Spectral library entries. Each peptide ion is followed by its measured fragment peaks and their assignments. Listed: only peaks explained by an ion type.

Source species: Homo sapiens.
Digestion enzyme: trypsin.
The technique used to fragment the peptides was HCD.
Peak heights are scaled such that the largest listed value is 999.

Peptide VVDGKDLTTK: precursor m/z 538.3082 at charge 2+
129.103 87 y1-H2O+
130.087 46 y1-NH3+
147.114 80 y1+
171.151 688 a2+
199.146 263 b2+
248.163 75 y2+
301.154 17 DGK internal
314.174 46 b3+
349.210 58 y3+
381.725 118 y7++
416.180 31 DGKD internal
430.233 37 y8-H2O++
439.239 289 y8++
462.296 92 y4+
479.767 48 y9-H2O++
488.774 338 y9++
529.302 41 precursor-H2O++
577.325 133 y5+
614.317 49 b6+
705.416 31 y6+
762.443 236 y7+
859.463 85 y8-H2O+
860.451 37 y8-NH3+
877.470 999 y8+
976.544 100 y9+
Probability correct: 99%

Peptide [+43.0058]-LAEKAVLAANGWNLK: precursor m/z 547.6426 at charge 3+
115.087 88 AA-CO internal
129.102 79 a1+
143.082 94 AA internal
147.113 124 y1+
157.134 183 LA-CO internal
159.092 79 immonium W
185.129 215 LA internal
186.087 67 AN internal
260.197 89 y2+
328.192 86 b6++
358.151 116 NGW internal
374.240 254 y3+
384.734 181 b7++
420.253 86 b8++
485.272 121 b4+
539.283 189 b5-NH3+
556.309 425 b5+
560.320 157 y4+
617.341 612 y5+
627.383 77 a6+
638.351 422 b6-NH3+
655.378 862 b6+
714.358 198 y6-NH3+
731.384 999 y6+
751.437 143 b7-NH3+
768.463 291 b7+
785.395 232 y7-NH3+
802.423 907 y7+
839.500 121 b8+
856.434 224 y8-NH3+
873.461 785 y8+
986.543 192 y9+
Probability correct: 98%

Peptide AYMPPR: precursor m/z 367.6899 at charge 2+
136.077 699 immonium Y
158.094 22 y1-NH3+
175.121 389 y1+
201.108 41 MP-CO internal
207.115 972 a2+
229.102 25 MP internal
235.110 336 b2+
250.638 25 y4++
255.148 53 y2-NH3+
272.173 118 y2+
351.216 77 y3-H2O+
352.202 77 y3-NH3+
483.245 62 y4-NH3+
500.269 999 y4+
663.332 73 y5+
Probability correct: 85%

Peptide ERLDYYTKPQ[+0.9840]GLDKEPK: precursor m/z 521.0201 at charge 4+
129.103 478 y1-H2O+
136.076 605 immonium Y
147.113 93 y1+
226.155 105 y2-H2O+
230.150 123 TK internal
244.166 999 y2+
251.156 93 y4++
501.303 104 y4+
506.770 507 y9++
514.264 582 b4+
516.519 367 precursor-H2O++++
516.769 720 precursor-NH3++++
517.019 476 precursor-NH3++++ 13C
523.275 149 y13+++
523.606 233 y13+++ 13C
570.820 146 y10++
613.306 471 b15+++
613.639 753 b15+++ 13C
616.329 123 y5+
621.344 271 y11++
667.824 94 b11-H2O++
676.830 123 b11++
677.326 632 b5+
702.870 183 y12++
790.889 286 b13++
840.390 128 b6+
841.391 135 b6+ 13C
941.442 209 b7+
1012.533 151 y9+
Probability correct: 99%